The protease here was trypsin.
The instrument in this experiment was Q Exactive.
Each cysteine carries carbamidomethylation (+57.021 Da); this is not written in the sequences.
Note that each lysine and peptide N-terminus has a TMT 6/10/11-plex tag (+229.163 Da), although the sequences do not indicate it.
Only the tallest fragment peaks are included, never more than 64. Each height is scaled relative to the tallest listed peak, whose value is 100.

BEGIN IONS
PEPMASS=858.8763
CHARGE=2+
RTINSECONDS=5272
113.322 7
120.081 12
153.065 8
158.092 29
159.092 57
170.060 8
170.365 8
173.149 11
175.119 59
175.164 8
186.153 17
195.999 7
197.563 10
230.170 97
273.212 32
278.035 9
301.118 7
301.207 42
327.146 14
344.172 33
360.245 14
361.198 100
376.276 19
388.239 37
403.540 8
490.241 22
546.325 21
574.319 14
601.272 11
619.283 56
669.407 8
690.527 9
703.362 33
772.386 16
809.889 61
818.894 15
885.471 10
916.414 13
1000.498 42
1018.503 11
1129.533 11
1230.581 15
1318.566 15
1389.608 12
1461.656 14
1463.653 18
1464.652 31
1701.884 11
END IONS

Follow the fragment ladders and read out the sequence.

With m/z 858.8763 and charge 2+, the precursor has a neutral mass of 1715.738 Da.

y series, read from the C-terminus, beginning at water plus a proton (19.018):
y1 175.119: +156.101 = R
y2 361.198: +186.079 = W
y3 490.241: +129.043 = E
y4 619.283: +129.042 = E
What is left from the last y ion to MH+: 1097.46 = unidentified residues

b series from the N-terminal end, starting value H+ (1.007):
b1 301.207: +300.200 = A with the terminal +229.16
b2 388.239: +87.032 = S
b3 574.319: +186.080 = W
b4 703.362: +129.043 = E

b 703.362 plus y 619.283 differs from the neutral mass plus two protons by 395.11 = unidentified residues

Result: ASWE(395.11 Da)EEWR, incomplete where a mass is shown.

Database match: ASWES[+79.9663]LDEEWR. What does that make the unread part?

- S[+79.9663]LD: calculated 395.109, observed 395.11
Whole peptide: calculated 1715.740 Da, measured 1715.738.

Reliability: 0.99
Explained peaks: y1-NH3 at 158.092, immonium W at 159.092, y1 at 175.119, tag ion at 230.170, a1 at 273.212, b1 at 301.207, y2-NH3 at 344.172, a2 at 360.245, y2 at 361.198, b2 at 388.239, y3 at 490.241, a3 at 546.325, b3 at 574.319, y4-H2O at 601.272, y4 at 619.283, b4 at 703.362, b5-H3PO4 at 772.386, prec-H3PO4++ at 809.889, b6-H3PO4 at 885.471, y7-H3PO4 at 916.414, b7-H3PO4 at 1000.498, b8-H3PO4 at 1129.533, y10-H3PO4 at 1318.566